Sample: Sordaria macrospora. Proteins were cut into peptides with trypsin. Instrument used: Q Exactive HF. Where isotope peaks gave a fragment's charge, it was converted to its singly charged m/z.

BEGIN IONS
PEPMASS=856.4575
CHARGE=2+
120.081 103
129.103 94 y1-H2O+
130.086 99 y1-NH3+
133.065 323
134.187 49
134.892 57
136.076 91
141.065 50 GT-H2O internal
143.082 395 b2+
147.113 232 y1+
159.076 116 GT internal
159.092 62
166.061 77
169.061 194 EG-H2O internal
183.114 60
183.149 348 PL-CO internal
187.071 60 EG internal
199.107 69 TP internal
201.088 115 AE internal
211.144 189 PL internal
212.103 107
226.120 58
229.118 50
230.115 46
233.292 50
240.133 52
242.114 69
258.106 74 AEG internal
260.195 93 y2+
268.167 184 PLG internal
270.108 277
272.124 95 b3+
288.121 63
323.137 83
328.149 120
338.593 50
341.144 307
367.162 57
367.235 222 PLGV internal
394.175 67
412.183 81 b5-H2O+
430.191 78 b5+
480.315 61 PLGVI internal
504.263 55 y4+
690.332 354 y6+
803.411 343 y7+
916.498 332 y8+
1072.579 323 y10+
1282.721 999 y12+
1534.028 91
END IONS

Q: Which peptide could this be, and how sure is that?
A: AAEGTPLGVILGEDELK
Estimated confidence: high

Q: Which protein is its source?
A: Histidine--tRNA ligase, mitochondrial (SMACR_05873, A0A8S8ZJA7), residues 486 to 502.